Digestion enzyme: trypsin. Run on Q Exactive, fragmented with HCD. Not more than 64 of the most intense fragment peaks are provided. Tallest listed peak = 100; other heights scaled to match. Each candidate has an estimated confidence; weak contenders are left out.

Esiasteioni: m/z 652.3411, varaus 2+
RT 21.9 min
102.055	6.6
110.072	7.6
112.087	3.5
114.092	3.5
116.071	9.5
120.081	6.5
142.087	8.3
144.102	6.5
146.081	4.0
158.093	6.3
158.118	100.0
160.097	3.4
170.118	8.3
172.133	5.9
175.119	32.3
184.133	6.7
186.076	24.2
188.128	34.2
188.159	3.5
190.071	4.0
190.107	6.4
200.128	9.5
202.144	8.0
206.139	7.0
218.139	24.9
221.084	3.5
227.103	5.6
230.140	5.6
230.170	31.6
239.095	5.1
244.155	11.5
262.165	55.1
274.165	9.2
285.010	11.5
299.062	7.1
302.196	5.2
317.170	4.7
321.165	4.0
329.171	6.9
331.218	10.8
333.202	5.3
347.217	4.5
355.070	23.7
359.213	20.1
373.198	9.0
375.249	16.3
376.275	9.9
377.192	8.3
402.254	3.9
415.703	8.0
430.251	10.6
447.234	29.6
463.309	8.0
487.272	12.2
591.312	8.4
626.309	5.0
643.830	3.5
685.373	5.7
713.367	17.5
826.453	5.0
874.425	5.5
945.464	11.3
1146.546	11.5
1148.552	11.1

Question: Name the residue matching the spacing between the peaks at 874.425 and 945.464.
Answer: The residue matching the gap of 71.039 is alanine (A), residue mass 71.037.

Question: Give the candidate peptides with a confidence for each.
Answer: (+229.16)-EAGPELSSER
Reliability: firm, 99%

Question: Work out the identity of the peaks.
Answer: 102.06 -> Imm-E, 112.09 -> Imm-R-NH3, 158.09 -> y1-NH3, 175.12 -> y1, 230.17 -> cleaved tag, 331.22 -> a1, 359.21 -> b1, 402.25 -> a2, 430.25 -> b2, 487.27 -> b3, 591.31 -> y5, 643.83 -> p-NH3 2+, 685.37 -> a5, 713.37 -> b5, 826.45 -> b6, 874.43 -> y8, 945.46 -> y9

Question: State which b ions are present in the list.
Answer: b1, b2, b3, b5 and b6.